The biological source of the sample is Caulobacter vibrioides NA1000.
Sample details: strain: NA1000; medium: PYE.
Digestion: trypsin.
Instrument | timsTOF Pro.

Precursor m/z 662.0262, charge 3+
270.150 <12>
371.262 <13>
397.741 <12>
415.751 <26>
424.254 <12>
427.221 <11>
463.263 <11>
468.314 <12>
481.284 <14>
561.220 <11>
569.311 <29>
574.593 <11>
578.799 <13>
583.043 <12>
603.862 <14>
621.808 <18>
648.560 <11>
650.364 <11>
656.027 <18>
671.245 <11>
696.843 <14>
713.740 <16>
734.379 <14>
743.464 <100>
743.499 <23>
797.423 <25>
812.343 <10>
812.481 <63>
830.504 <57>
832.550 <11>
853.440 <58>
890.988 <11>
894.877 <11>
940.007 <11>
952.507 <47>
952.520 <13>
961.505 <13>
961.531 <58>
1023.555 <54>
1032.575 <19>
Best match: KGDPVAIDGVAMSPATLLTK (0.90)
Modified residues: none | Theoretical neutral mass: 1983.0711 Da | Share of listed intensity explained: 59% | Bond coverage: 5 of 19 | Source protein: Argininosuccinate synthase (argG, B8GXL9) | Protein positions: 232-251 | Taxon: Caulobacter vibrioides | Precursor neutral mass: 1983.057 Da | Stretches of unproven order: K1-G9, P14-K20
Explained peaks:
270.150 <12> ?
371.262 <13> ?
397.741 <12> ?
415.751 <26> y8++
424.254 <12> ?
427.221 <11> b9++
463.263 <11> ?
468.314 <12> ?
481.284 <14> ?
561.220 <11> ?
569.311 <29> ?
574.593 <11> ?
578.799 <13> ?
583.043 <12> ?
603.862 <14> ?
621.808 <18> ?
648.560 <11> ?
650.364 <11> ?
656.027 <18> parent-H2O+++
671.245 <11> ?
696.843 <14> b15-NH3++
713.740 <16> ?
734.379 <14> ?
743.464 <100> y7
743.499 <23> ?
797.423 <25> ?
812.343 <10> ?
812.481 <63> y8-H2O
830.504 <57> y8
832.550 <11> ?
853.440 <58> b9
890.988 <11> y18-H2O++
894.877 <11> ?
940.007 <11> ?
952.507 <47> b10
952.520 <13> ?
961.505 <13> ?
961.531 <58> y9
1023.555 <54> b11
1032.575 <19> y10